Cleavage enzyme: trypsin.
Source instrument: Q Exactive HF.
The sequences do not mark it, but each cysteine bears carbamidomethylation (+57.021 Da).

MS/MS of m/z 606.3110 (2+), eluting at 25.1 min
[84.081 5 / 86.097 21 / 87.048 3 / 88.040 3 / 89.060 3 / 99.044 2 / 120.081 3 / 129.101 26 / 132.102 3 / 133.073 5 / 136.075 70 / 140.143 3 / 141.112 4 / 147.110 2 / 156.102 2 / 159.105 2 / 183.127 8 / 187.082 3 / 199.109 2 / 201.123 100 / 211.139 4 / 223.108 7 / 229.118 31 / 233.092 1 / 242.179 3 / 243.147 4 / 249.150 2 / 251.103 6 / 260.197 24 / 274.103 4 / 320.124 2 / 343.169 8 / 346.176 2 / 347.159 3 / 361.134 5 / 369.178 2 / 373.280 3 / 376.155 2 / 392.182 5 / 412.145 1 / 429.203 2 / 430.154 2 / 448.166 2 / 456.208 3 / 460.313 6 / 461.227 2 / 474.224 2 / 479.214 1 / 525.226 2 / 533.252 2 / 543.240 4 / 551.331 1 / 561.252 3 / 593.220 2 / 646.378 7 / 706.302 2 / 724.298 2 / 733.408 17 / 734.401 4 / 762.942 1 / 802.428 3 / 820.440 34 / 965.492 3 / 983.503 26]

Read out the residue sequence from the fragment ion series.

The precursor, m/z 606.3110 with charge state 2+, has neutral mass 1210.607 Da.

y series, read from the C-terminus, beginning at water plus a proton (19.018):
y1 132.102: +113.084 = L/I
y2 260.197: +128.095 = K
y3 373.280: +113.083 = L/I
y4 460.313: +87.033 = S
y ion 646.378: +186.065 = possibly W, or A + D, or E + G (order not shown)
y ion 733.408: +87.030 = S
y ion 820.440: +87.032 = S
y ion 983.503: +163.063 = Y
Gap from the last y ion to MH+: 228.11 = possibly D + L/I, or E + V, or M + P (order not shown)

The b ladder begins at 1.007 (a proton) and is read from the N-terminus:
b2 229.118: +228.111 = possibly D + L/I, or E + V, or M + P (order not shown)
b3 392.182: +163.064 = Y
b4 479.214: +87.032 = S

Sequence with mass gaps: [228.111]YSS[186.065]SLKL. Mass does not tell L from I, so L stands for either.

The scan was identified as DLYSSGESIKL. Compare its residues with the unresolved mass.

The gap of 228.111 is DL, calculated 228.111.
The gap of 186.065 is GE, calculated 186.064.
Calculated mass 1210.608 Da; observed 1210.607 Da.

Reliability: 0.99
Peak annotations:
201.12 → a2
136.08 → imm. Y
820.44 → y8
229.12 → b2
983.50 → y9
260.20 → y2
86.10 → imm. L/I
733.41 → y7
223.11 → internal YS-CO
646.38 → y6
251.10 → internal YS
460.31 → y4
84.08 → imm. K-NH3
392.18 → b3
361.13 → internal SSGE
274.10 → internal SGE
802.43 → y8-H2O
965.49 → y9-H2O
373.28 → y3
132.10 → y1
88.04 → a1
233.09 → internal YS-H2O
479.21 → b4